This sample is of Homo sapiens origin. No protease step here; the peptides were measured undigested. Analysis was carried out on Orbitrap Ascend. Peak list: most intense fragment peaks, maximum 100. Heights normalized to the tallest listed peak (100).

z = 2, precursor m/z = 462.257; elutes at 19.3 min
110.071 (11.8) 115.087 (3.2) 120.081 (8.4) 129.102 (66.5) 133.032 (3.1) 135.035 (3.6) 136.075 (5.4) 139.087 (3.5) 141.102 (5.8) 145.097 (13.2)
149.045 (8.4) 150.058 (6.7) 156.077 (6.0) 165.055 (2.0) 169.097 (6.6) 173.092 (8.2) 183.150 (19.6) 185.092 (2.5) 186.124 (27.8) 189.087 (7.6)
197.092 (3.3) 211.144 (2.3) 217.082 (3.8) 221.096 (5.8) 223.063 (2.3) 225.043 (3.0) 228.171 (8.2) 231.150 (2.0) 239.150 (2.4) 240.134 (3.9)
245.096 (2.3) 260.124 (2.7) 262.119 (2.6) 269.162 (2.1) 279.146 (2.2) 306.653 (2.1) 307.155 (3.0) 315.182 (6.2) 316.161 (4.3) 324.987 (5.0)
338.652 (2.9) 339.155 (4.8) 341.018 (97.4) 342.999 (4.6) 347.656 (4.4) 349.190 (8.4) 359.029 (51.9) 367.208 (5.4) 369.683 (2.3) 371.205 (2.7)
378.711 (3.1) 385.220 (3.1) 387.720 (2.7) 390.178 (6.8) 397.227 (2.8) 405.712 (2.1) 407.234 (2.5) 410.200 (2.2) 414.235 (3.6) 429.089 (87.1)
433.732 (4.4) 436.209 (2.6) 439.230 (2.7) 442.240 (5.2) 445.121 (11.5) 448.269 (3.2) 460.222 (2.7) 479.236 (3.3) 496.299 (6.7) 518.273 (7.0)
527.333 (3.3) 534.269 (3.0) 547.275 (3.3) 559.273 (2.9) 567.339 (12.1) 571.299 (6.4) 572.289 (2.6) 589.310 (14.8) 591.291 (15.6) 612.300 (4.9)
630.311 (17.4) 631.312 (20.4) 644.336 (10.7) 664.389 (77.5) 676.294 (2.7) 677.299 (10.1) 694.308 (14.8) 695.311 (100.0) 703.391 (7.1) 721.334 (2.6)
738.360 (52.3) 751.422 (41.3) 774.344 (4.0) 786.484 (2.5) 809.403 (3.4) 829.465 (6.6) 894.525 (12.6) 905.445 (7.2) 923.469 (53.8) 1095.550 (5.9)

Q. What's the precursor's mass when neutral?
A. 922.499 Da, where the mass equals 2 times (m/z − 1.00728).

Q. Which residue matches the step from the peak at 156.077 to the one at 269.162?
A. Subtraction gives 113.085, which matches the residue mass of leucine or isoleucine (L/I) (113.084).

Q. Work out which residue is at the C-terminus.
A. Residue: histidine (H).

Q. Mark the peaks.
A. y6 (664.389); y7 (751.422); a2 (145.097); y5 (567.339); H immonium (110.071); b2 (173.092); y4 (496.299); y1 (156.077); y7-18(2+) (367.208); b3 (260.124); b5-18 (410.200); y2 (269.162)

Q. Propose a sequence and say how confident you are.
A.
#1 TASPAARLH | confident, 99%

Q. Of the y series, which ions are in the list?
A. y1, y2, y4, y5, y6 and y7.

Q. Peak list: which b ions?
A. b2 and b3.

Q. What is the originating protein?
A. Interferon-related developmental regulator 2 (IFRD2, Q12894), residues 174 to 182.

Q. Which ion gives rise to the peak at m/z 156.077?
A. Peak at m/z 156.077, assigned y1: the last residue (H), charge 1+.